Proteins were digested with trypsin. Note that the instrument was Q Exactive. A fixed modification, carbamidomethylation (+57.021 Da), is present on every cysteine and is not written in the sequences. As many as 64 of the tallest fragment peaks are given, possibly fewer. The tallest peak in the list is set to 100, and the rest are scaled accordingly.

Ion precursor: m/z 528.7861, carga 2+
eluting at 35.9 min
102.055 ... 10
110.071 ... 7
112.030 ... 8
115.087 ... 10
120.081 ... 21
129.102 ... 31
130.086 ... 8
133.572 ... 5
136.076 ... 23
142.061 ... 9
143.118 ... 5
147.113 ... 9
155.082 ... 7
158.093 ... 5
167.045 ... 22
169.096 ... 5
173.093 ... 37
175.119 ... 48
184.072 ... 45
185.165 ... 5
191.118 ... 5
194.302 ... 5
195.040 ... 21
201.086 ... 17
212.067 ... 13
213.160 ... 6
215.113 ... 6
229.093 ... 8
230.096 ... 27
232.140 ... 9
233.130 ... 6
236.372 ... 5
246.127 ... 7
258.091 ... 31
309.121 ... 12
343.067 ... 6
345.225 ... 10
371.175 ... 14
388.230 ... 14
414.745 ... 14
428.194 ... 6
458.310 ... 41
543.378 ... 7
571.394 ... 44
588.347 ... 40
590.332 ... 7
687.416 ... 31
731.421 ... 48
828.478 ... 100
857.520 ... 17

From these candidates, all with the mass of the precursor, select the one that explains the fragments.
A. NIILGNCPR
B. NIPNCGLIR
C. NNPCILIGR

Option C, NNPCILIGR. Matched b and y ions: 1 for A, 2 for B and 9 for C.

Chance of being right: 99%
Peak annotations:
* 158.09 = y1-NH3
* 175.12 = y1
* 212.07 = b2-NH3
* 215.11 = y2-NH3
* 229.09 = b2
* 232.14 = y2
* 309.12 = b3-NH3
* 345.23 = y3
* 371.18 = internal-PCI
* 414.75 = y7 2+
* 458.31 = y4
* 571.39 = y5
* 731.42 = y6
* 828.48 = y7